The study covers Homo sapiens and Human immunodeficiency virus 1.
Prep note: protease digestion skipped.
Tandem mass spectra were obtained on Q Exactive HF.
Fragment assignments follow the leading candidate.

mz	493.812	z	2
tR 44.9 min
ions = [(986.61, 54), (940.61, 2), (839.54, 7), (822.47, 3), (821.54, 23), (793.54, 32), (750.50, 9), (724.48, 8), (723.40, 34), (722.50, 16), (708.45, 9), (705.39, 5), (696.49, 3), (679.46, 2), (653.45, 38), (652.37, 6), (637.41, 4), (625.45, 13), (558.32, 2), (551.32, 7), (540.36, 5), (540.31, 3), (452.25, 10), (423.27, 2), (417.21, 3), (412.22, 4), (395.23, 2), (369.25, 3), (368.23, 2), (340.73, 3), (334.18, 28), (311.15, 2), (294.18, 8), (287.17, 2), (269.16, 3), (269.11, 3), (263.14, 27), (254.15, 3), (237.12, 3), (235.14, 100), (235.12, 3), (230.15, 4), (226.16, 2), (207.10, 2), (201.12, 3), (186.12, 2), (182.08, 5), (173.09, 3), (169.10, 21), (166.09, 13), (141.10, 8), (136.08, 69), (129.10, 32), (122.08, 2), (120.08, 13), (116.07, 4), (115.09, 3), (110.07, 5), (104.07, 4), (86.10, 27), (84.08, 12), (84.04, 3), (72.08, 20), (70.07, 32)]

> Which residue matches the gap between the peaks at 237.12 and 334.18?
Observed 97.06, residue mass 97.05, matched to proline (P).

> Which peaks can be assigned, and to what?
y1 +F (166.09), y2 +A (237.12), y3 +P (334.18), b5 (540.36), b6 +L (653.45), b7 +P (750.50), b8 +A (821.54), a2 (115.09), a6 (625.45), a7 (722.50), a8 (793.54), parent (986.61), imm. P (70.07), imm. K-NH3 (84.08), imm. L/I (86.10), imm. F (120.08)

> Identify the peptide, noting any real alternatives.
AARKLLPAF 0.99